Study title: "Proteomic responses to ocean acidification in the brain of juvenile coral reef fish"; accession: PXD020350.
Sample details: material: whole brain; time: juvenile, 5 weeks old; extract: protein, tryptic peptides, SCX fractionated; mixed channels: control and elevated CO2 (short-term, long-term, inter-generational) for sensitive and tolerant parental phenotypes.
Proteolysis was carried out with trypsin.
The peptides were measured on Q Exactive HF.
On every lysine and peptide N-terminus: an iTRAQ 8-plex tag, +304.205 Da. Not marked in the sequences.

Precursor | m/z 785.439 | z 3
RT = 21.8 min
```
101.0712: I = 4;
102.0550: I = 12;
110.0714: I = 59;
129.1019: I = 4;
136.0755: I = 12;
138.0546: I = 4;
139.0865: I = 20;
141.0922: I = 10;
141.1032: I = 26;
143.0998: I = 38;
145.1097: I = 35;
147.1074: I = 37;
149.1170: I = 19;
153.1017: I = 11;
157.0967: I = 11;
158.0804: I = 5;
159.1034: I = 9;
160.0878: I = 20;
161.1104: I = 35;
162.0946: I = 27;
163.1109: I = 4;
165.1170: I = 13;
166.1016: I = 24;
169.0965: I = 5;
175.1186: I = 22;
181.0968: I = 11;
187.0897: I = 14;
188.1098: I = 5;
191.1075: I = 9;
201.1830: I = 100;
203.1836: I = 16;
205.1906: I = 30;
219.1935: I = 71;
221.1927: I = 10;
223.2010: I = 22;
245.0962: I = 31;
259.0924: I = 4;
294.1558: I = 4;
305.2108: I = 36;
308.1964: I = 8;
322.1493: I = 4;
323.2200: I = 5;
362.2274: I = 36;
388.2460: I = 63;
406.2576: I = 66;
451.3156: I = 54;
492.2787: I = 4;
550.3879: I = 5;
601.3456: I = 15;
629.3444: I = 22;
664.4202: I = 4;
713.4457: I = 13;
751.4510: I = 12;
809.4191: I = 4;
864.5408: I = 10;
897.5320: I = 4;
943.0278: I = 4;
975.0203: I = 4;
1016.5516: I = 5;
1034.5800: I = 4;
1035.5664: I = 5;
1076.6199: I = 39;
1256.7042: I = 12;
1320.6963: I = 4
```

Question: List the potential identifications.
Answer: TPPLPSHPM[Oxidation]PDLSNVK (confidence 99%)

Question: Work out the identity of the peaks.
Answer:
110.0714,imm(H)
305.2108,cleaved tag
308.1964,int PPL
322.1493,int PSH
406.2576,b1
451.3156,y1
492.2787,int PPLPS
550.3879,y2
664.4202,y3
713.4457,b4
751.4510,y4
864.5408,y5
897.5320,b6
943.0278,y15-CH4SO²⁺
975.0203,y15²⁺
1034.5800,b7
1076.6199,y7
1256.7042,y9-CH4SO
1320.6963,y9

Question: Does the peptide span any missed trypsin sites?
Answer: It has none.

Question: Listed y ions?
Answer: y1, y2, y3, y4, y5, y7, y9 and y15.